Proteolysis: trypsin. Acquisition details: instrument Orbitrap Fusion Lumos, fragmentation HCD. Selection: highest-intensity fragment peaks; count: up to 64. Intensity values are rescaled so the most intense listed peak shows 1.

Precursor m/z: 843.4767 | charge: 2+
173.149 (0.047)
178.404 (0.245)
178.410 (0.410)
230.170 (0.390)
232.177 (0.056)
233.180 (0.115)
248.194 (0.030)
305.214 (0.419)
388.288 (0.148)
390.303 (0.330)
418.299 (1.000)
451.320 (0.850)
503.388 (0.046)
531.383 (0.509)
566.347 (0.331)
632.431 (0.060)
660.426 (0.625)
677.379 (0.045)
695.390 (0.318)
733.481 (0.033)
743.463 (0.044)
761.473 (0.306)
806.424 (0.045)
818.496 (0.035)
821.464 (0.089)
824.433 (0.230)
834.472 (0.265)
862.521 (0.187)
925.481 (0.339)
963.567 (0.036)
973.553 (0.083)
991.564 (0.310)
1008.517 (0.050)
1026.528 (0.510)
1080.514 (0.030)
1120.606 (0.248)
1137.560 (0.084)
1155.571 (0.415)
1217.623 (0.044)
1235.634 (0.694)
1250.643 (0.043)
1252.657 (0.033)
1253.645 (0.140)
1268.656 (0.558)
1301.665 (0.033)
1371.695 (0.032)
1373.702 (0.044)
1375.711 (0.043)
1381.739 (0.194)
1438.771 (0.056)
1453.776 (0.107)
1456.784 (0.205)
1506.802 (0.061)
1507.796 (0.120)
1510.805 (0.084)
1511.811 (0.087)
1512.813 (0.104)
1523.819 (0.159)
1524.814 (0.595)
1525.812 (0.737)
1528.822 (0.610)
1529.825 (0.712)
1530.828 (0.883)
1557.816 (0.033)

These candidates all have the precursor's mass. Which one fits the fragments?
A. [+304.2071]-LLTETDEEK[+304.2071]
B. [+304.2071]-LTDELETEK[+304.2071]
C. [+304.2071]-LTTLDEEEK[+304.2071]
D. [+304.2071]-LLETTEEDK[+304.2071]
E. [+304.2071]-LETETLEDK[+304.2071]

Answer: D

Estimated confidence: 99%
Assigned peaks: 451.320 = y1 | 566.347 = y2 | 695.390 = y3 | 824.433 = y4 | 925.481 = y5 | 1026.528 = y6 | 1155.571 = y7 | 1268.656 = y8 | 418.299 = b1 | 531.383 = b2 | 660.426 = b3 | 761.473 = b4 | 862.521 = b5 | 991.564 = b6 | 1120.606 = b7 | 1235.634 = b8 | 677.379 = y3-H2O | 806.424 = y4-H2O | 1008.517 = y6-H2O | 1137.560 = y7-H2O | 1250.643 = y8-H2O | 743.463 = b4-H2O | 973.553 = b6-H2O | 1217.623 = b8-H2O | 390.303 = a1 | 503.388 = a2 | 632.431 = a3 | 733.481 = a4 | 963.567 = a6 | 834.472 = p-H2O++ | 305.214 = tag ion